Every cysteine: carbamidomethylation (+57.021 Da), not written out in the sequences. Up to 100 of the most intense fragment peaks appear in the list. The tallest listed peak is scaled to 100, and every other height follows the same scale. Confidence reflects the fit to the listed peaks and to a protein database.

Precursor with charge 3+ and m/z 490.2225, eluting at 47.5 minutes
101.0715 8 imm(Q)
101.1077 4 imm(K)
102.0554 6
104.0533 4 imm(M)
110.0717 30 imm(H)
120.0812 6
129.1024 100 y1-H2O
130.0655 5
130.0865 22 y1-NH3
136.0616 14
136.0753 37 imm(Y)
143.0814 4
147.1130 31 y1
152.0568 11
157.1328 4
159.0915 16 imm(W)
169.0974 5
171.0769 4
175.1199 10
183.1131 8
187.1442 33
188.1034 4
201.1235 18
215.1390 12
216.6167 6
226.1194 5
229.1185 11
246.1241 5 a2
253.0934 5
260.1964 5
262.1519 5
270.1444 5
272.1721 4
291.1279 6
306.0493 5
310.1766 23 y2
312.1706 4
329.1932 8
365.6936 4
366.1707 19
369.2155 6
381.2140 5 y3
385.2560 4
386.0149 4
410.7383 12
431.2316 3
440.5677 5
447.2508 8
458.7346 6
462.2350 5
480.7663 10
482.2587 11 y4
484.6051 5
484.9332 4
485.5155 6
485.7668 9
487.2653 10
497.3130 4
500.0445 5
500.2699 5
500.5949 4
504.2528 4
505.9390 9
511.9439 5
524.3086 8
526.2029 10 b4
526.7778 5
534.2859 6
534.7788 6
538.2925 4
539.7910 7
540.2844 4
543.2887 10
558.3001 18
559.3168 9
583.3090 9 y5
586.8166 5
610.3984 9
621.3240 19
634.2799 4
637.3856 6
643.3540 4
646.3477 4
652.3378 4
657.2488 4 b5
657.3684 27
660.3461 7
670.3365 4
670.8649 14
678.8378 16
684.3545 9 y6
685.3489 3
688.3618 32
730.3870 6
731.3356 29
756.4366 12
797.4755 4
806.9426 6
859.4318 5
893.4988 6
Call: SWHDMQTTTAYK
ID confidence: very high, 99%
Alternatives: none found
Error: +0.3 ppm; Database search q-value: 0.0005; Neutral mass: 1467.646 Da
Probable co-eluting peptide: LDYGQHVVAGTPGR/3 at m/z 490.59, with y1 175.1199, b2 229.1185, y3 329.1932, y5 487.2653, y6 558.3001, y7 657.3684, y8 756.4366, y9 893.4988

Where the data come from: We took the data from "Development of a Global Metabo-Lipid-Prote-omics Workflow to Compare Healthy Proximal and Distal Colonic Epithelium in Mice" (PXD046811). Taxonomy: Mus musculus. The digesting enzyme was trypsin. For these measurements the instrument was Q Exactive HF-X and fragmentation was done by HCD.